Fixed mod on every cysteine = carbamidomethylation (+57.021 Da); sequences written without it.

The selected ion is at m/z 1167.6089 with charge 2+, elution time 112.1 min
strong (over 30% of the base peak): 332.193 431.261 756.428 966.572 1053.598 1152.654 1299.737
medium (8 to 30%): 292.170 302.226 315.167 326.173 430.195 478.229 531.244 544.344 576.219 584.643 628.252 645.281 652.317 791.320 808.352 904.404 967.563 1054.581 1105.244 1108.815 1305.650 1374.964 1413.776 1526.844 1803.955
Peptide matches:
1. NTDK[+72.0211]NYLNFVSPLPDIVGQK (fair)
What each peak is: 1053.60 y10, 756.43 y7, 966.57 y9, 332.19 y3, 1152.65 y11, 431.26 y4, 1299.74 y12, 1413.78 y13, 791.32 b6-NH3, 531.24 b4, 1526.84 y14, 1803.96 y16, 544.34 y5, 478.23 int K[+72.0211]NY, 645.28 b5, 808.35 b6, 904.40 b7-NH3, 315.17 y3-NH3, 430.20 int DK[+72.0211]N, 628.25 b5-NH3, 326.17 int LPD

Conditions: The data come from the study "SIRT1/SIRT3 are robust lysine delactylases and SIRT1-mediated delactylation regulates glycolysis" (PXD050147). The biological source of the sample is Homo sapiens. Experimental condition: strain: HepG2; material: cells; health: hepatoblastoma; genotype: SIRT1 knockout; extract: lysine lactylation peptide enrichment (pan anti-Kla). Protease used: trypsin. Acquisition: HCD on Q Exactive HF.